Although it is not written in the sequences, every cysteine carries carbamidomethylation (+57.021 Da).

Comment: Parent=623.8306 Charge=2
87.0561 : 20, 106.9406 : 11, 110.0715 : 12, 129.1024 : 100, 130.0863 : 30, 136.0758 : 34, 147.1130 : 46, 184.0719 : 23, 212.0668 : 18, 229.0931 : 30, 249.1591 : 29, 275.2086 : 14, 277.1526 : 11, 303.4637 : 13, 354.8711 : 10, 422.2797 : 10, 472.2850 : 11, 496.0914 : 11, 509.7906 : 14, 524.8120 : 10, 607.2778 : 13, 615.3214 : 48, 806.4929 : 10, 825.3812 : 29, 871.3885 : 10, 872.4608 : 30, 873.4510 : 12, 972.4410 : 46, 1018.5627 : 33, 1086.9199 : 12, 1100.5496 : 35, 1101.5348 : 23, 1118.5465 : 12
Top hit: NNPDRVEFKK (prob. 99%)
PTMs: none | Chemical formula: C54H87N17O17 | Calculated mass: 1245.6466 Da | Error: +0.1 ppm | Cleavages seen: 5 of 9 | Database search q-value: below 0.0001 | Protein match: Large ribosomal subunit protein bL33 (rpmG, A0ABM5LZ52) | Organism: Bacillus atrophaeus
Assignments: 147.11 [y1 +K], 275.21 [y2 +K], 422.28 [y3 +F], 806.49 [y6 +RVE], 1018.56 [y8 +PD], 509.79 [y8++], 229.09 [b2 +NN], 825.38 [b7], 972.44 [b8 +F], 1100.55 [b9 +K], 129.10 [y1-H2O], 130.09 [y1-NH3], 212.07 [b2-NH3], 87.06 [a1], 615.32 [parent-NH3++]

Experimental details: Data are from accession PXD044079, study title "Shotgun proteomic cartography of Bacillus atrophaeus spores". Organism: Bacillus atrophaeus ATCC 9372. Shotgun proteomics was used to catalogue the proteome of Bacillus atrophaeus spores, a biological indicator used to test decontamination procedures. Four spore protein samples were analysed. Conditions of this sample: strain: ATCC 9372; material: spores; extract: SDS-PAGE single band, trypsin digest. The protease here was trypsin. Acquisition was done on Q Exactive HF.